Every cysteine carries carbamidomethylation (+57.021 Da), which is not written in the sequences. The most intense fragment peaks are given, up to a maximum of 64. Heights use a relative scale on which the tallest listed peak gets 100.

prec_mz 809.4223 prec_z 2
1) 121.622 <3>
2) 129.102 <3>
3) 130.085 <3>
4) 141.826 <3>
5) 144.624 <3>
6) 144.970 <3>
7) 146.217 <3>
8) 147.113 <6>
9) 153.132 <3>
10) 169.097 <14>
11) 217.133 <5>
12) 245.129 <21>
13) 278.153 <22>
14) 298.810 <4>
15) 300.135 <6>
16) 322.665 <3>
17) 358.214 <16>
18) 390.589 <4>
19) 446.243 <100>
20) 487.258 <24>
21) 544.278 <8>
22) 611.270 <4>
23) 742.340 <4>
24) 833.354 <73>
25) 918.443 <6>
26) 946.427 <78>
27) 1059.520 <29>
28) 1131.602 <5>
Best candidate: GAGFIEEQNLIDRR, 0.40; alternatively another sequence or form, 0.60
Ion assignments: {"446.243": "b5+", "946.427": "b9+", "1059.520": "b10+"}

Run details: The study's record names Spodoptera frugiperda and Trichoplusia ni. Sample conditions: strain: High Five; material: cells; extract: tryptic peptides, high pH reversed-phase prefractionated; method: MaxQuant Andromeda peak list, HCD FTMS. The peptides come from proteins digested with trypsin. Peaks come from MaxQuant's processed lists, in which most multiply charged fragments are given as 1+.